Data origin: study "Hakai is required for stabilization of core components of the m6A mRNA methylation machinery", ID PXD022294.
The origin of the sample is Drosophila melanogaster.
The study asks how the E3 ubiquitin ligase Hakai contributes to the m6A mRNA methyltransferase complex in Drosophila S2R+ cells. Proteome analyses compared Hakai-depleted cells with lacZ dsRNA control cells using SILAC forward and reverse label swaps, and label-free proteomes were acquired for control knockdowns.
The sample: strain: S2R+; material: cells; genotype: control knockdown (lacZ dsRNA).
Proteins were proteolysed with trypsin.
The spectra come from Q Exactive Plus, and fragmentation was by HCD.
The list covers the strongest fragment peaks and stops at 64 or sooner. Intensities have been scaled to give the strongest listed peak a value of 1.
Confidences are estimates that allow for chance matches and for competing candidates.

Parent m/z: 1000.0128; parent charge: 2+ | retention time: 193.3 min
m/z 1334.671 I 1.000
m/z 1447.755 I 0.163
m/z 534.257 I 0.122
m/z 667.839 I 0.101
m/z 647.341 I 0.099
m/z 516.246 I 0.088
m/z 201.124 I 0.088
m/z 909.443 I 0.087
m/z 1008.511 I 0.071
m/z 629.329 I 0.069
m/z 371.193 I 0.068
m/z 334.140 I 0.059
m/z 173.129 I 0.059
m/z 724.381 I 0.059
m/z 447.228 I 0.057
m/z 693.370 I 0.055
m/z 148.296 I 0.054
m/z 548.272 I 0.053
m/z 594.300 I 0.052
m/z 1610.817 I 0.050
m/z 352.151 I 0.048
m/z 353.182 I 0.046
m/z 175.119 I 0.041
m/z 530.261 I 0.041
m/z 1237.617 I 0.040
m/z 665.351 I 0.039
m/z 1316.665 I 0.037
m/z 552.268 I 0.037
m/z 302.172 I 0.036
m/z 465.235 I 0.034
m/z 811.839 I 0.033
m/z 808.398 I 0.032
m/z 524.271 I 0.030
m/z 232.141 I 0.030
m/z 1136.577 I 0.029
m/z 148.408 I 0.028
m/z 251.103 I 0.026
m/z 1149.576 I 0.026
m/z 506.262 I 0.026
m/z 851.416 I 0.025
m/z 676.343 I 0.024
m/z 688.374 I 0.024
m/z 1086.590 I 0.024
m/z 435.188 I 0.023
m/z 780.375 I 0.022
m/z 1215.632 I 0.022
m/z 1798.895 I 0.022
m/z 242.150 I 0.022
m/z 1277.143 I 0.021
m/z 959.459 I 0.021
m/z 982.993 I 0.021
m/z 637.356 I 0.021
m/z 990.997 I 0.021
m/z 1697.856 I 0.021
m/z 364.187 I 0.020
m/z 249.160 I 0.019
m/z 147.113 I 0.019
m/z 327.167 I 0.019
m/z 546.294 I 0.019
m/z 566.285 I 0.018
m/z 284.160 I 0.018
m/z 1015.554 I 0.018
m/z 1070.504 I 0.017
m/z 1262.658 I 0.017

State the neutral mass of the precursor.
1998.011 Da, where the mass equals 2 times (m/z − 1.00728).

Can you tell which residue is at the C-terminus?
Arginine (R).

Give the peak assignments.
a2 = 173.129; y1 = 175.119; b2 = 201.124; y2 = 232.141; internal SY = 251.103; b3-H2O = 284.160; b3 = 302.172; internal PTQ = 327.167; internal TSY-H2O = 334.140; internal TSY = 352.151; internal SYL = 364.187; b4-H2O = 371.193; y4 = 447.228; internal TSYL = 465.235; a5 = 524.271; b5-H2O = 534.257; b5 = 552.268; y5 = 594.300; a6 = 637.356; b6-H2O = 647.341; b6 = 665.351; y12++ = 667.839; y6-NH3 = 676.343; y6 = 693.370; y13++ = 724.381; y7 = 808.398; y8 = 909.443; precursor-H2O++ = 990.997; y9 = 1008.511; y10 = 1136.577; y11 = 1237.617; y12-H2O = 1316.665; y12 = 1334.671; y13 = 1447.755; y14 = 1610.817; y15 = 1697.856; y16 = 1798.895

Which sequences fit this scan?
TVTSYLPTQVTDVFSQGR
Confidence: almost certain